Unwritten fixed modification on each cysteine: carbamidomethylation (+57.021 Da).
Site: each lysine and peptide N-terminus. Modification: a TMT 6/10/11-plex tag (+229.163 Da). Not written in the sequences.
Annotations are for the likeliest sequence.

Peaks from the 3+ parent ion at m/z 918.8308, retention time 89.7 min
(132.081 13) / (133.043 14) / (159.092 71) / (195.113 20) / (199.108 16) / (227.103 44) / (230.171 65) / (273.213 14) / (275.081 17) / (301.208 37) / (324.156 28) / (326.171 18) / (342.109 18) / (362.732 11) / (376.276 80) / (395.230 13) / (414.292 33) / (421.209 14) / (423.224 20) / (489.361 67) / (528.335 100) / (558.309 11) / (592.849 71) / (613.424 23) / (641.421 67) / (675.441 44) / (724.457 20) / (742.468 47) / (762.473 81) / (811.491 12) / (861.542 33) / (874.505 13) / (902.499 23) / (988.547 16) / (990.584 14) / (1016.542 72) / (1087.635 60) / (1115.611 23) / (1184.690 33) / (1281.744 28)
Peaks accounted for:
- 376.276: y1
- 489.361: y2
- 675.441: y3
- 762.473: y4
- 861.542: y5
- 990.584: y6
- 1087.635: y7
- 1184.690: y8
- 592.849: y8++
- 1281.744: y9
- 301.208: b1
- 414.292: b2
- 528.335: b3
- 641.421: b4
- 742.468: b5
- 902.499: b6
- 1016.542: b7
- 1115.611: b8
- 724.457: b5-H2O
- 273.213: a1
- 613.424: a4
- 874.505: a6
- 988.547: a7
- 195.113: int(PP)
- 199.108: int(PE-CO)
- 227.103: int(PE)
- 275.081: int(CN)
- 324.156: int(PPE)
- 326.171: int(PEV)
- 421.209: int(PPPE)
- 423.224: int(PPEV)
- 133.043: imm C(cam)
- 159.092: imm W
- 230.171: intact tag
Putative IDs:
#1 ALNLTCNVWGDPPPEVSWLK, 99%
PTMs: only the fixed ones | Chemical formula: C121[13C]8H198N28[15N]2O34S | Monoisotopic mass: 2753.4617 Da | Precursor error: +3.2 ppm | Matched intensity: 94% | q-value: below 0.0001 | From protein: Myomesin-1 (Myom1, Q62234) | Organism: Mus musculus | Order taken from the database: W9-D11

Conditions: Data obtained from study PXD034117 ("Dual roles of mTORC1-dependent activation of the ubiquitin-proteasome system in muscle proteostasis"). Sample: Mus musculus. Experimental condition: material: skeletal muscle. Proteolytic enzyme: trypsin. Spectra from Q Exactive HF.